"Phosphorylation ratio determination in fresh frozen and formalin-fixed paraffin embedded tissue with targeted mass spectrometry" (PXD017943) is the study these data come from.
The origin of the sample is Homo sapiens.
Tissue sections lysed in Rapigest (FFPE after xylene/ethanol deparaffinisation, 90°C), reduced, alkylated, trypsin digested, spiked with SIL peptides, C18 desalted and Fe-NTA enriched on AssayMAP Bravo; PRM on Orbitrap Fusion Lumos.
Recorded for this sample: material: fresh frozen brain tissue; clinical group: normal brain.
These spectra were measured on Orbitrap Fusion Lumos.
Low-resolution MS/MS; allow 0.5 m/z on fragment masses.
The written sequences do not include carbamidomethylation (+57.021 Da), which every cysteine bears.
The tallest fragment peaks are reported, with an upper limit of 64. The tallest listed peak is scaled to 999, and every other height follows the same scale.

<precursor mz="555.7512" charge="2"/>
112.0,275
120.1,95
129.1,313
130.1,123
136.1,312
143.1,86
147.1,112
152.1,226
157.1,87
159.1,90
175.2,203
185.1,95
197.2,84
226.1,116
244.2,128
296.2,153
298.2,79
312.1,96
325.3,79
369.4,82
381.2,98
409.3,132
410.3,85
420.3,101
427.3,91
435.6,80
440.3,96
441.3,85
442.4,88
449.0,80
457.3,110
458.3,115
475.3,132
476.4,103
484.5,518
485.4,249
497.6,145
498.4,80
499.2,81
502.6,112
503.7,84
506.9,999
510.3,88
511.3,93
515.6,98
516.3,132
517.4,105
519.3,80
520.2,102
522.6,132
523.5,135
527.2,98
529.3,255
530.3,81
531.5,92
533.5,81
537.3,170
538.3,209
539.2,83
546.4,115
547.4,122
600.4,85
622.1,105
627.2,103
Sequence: KS(ph)IDPWER
Probability correct: 0.65
Other contenders: none of these 0.35
Measured neutral mass: 1109.488 Da
Ions assigned: 159.1 (imm. W); 175.2 (y1); 296.2 (b2); 381.2 (a3); 409.3 (b3); 506.9 (prec-98^2+)